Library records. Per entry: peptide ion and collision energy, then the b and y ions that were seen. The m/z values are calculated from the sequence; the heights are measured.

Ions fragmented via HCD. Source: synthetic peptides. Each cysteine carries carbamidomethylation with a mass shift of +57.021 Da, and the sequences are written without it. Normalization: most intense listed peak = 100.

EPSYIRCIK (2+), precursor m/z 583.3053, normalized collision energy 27
147.1128	20	y1+
227.1026	3	b2+
260.1969	4	y2+
314.1347	1	b3+
345.2100	1	y5++
420.2275	5	y3+
426.7416	4	y6++
453.7105	1	b7++
470.2577	14	y7++
477.1980	1	b4+
518.7841	100	y8++
576.3286	15	y4+
689.4127	14	y5+
746.3832	1	b6+
852.4760	6	y6+
906.4138	2	b7+
939.5081	17	y7+
1019.4979	9	b8+

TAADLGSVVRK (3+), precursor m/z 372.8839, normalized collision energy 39
147.1128	5	y1+
173.0921	29	b2+
244.1292	10	b3+
251.1790	2	y4++
294.6950	2	y5++
303.2139	10	y2+
323.2057	5	y6++
359.1561	6	b4+
379.7478	3	y7++
402.2823	27	y3+
472.2402	1	b5+
501.3507	18	y4+
588.3828	30	y5+
645.4042	100	y6+
758.4883	20	y7+
873.5153	9	y8+
944.5524	1	y9+

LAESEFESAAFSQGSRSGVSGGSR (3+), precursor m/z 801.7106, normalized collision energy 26
175.1190	6	y1+
185.1284	35	b2+
314.1711	15	b3+
401.2031	5	b4+
503.7549	4	y11++
530.2457	7	b5+
567.7842	3	y12++
611.3002	13	y13++
677.3141	4	b6+
684.8344	27	y14++
720.3529	37	y15++
755.8715	33	y16++
799.3875	86	y17++
806.3567	5	b7+
863.9088	67	y18++
937.4430	100	y19++
1001.9643	34	y20++
1035.4629	4	b10+
1045.4803	66	y21++
1110.0016	41	y22++
1145.5201	18	y23++

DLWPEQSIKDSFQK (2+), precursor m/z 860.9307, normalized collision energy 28
147.1128	3	y1+
229.1183	6	b2+
275.1714	2	y2+
415.1976	8	b3+
422.2398	2	y3+
509.2718	7	y4+
540.7878	2	y9++
605.3091	2	y10++
624.2988	3	y5+
641.2930	1	b5+
653.8355	100	y11++
746.8752	38	y12++
752.3937	5	y6+
803.4172	3	y13++
865.4778	2	y7+
952.5098	8	y8+
1080.5684	4	y9+
1209.6110	4	y10+
1212.5895	3	b10+
1306.6637	57	y11+
1446.6899	1	b12+
1492.7430	1	y12+

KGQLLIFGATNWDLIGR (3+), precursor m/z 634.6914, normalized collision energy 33
175.1190	36	y1+
232.1404	48	y2+
314.1823	6	b3+
345.2245	39	y3+
380.2110	6	y6++
400.7551	4	b7++
427.2664	18	b4+
429.2658	7	b8++
458.3085	74	y4+
487.7563	4	y8++
515.3082	5	b10++
540.3504	39	b5+
573.3355	100	y5+
625.3198	4	y11++
653.4344	73	b6+
665.3693	6	b12++
738.4039	8	y13++
759.4148	74	y6+
800.5029	17	b7+
857.5244	26	b8+
873.4577	41	y7+
928.5615	26	b9+
974.5054	18	y8+
1029.6091	7	b10+
1045.5425	3	y9+
1102.5640	10	y10+
1143.6521	10	b11+

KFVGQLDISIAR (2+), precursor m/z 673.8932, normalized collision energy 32
175.1190	9	y1+
246.1561	2	y2+
276.1707	10	b2+
359.2401	1	y3+
375.2391	9	b3+
432.2605	2	b4+
446.2722	6	y4+
559.3562	25	y5+
609.8457	1	y11++
673.4032	45	b6+
674.3832	100	y6+
787.4672	16	y7+
901.5142	1	b8+
915.5258	8	y8+
972.5472	54	y9+
988.5462	1	b9+
1071.6157	48	y10+
1101.6302	1	b10+
1218.6841	22	y11+

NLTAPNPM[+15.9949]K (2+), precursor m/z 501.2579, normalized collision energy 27
147.1128	3	y1+
228.1343	51	b2+
294.1482	2	y2+
301.6520	9	y5++
329.1819	11	b3+
337.1705	2	y6++
387.6944	1	y7++
391.2010	23	y3+
400.2191	2	b4+
444.2364	2	y8++
505.2439	3	y4+
602.2966	62	y5+
611.3148	1	b6+
673.3338	36	y6+
774.3815	100	y7+
855.4029	1	b8+
887.4655	1	y8+

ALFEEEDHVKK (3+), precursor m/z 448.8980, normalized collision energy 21
147.1128	2	y1+
185.1284	14	b2+
256.1712	1	y4++
275.2078	1	y2+
332.1969	1	b3+
374.2762	1	y3+
378.2060	1	y6++
442.7273	3	y7++
507.2485	9	y8++
511.3351	2	y4+
580.7828	100	y9++
626.3621	1	y5+
637.3248	6	y10++
755.4046	1	y6+
884.4472	3	y7+
1013.4898	1	y8+

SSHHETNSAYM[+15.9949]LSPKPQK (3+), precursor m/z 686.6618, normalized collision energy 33
147.1128	27	y1+
175.0713	4	b2+
225.0982	4	b4++
275.1714	5	y2+
299.1896	3	y5++
312.1302	13	b3+
340.1433	2	b6++
342.7056	6	y6++
372.2242	100	y3+
397.1648	8	b7++
440.6808	31	b8++
449.1891	11	b4+
472.7653	7	y8++
476.1994	34	b9++
500.3191	9	y4+
554.2970	6	y9++
557.7311	27	b10++
578.2318	17	b5+
597.3719	52	y5+
631.2488	17	b11++
633.3315	3	y11++
679.2794	9	b6+
684.4039	43	y6+
687.7908	2	b12++
793.3223	9	b7+
797.4880	30	y7+
873.9276	2	y15++
880.3544	7	b8+
944.5234	14	y8+
951.3915	29	b9+
1107.5867	6	y9+
1114.4548	16	b10+
1261.4902	5	b11+

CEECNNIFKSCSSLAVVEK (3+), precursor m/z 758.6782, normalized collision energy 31
147.1128	49	y1+
276.1554	41	y2+
290.0805	100	b2+
375.2238	66	y3+
419.1231	26	b3+
474.2922	19	y4+
545.3293	36	y5+
658.4134	24	y6+
677.8554	58	y12++
734.3974	10	y13++
745.4454	29	y7+
791.4189	13	y14++
807.2396	13	b6+
832.4775	48	y8+
848.4404	15	y15++
928.4557	50	y16++
992.5081	24	y9+
992.9770	68	y17++
1057.4983	9	y18++
1079.5402	85	y10+
1207.6351	33	y11+
1354.7035	10	y12+

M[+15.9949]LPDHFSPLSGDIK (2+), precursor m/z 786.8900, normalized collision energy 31
147.1128	28	y1+
260.1969	53	y2+
261.1267	18	b2+
432.2453	9	y4+
471.2129	3	b8++
519.2773	13	y5+
550.7904	26	y10++
610.2654	8	b5+
656.8303	100	y12++
713.3723	4	y13++
729.4141	24	y7+
757.3338	4	b6+
816.4462	34	y8+
844.3658	10	b7+
963.5146	30	y9+
1054.5027	9	b9+
1100.5735	23	y10+
1215.6005	4	y11+
1312.6532	37	y12+
1313.5830	29	b12+

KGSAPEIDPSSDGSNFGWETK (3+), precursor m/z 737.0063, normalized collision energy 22
147.1128	10	y1+
186.1237	1	b2+
248.1605	21	y2+
273.1557	1	b3+
285.6477	1	b6++
344.1928	13	b4+
377.2031	24	y3+
384.1898	1	y6++
399.7032	9	b8++
441.2112	4	y7++
448.2296	16	b9++
484.7273	4	y8++
491.7456	14	b10++
513.2380	8	y9++
535.2617	4	b11++
563.2824	12	y4+
570.2882	16	b6+
570.7515	6	y10++
592.7751	9	b12++
614.2675	13	y11++
620.3038	43	y5+
621.2858	26	b13++
664.8019	13	b14++
683.3723	31	b7+
706.3099	68	y13++
721.8234	10	b15++
763.8234	11	y14++
767.3723	27	y6+
795.3575	26	b16++
798.3992	100	b8+
823.8683	9	b17++
881.4152	22	y7+
916.9080	10	b18++
933.4130	3	y17++
968.4472	14	y8+
981.4292	9	b19++
982.4840	21	b10+
1025.4686	22	y9+
1031.9531	5	b20++
1069.5160	7	b11+
1140.4956	17	y10+
1184.5430	5	b12+
1227.5277	12	y11+
1241.5645	3	b13+
1314.5597	4	y12+
1328.5964	2	b14+
1411.6124	4	y13+

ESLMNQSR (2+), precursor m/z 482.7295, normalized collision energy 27
175.1190	8	y1+
217.0819	10	b2+
262.1510	19	y2+
318.1501	12	y5++
330.1660	5	b3+
374.6922	6	y6++
390.2096	24	y3+
418.2082	3	y7++
504.2525	100	y4+
635.2930	83	y5+
748.3770	23	y6+
835.4091	7	y7+

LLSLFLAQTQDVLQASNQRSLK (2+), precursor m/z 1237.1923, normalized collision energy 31
227.1754	33	b2+
314.2074	37	b3+
574.3599	42	b5+
832.4636	48	y7+
903.5007	96	y8+
950.5160	45	y17++
1031.5592	56	y9+
1124.1083	36	y20++
1144.6433	53	y10+
1243.7117	93	y11+
1358.7386	50	y12+
1486.7972	39	y13+
1587.8448	91	y14+
1715.9034	51	y15+
1786.9406	100	y16+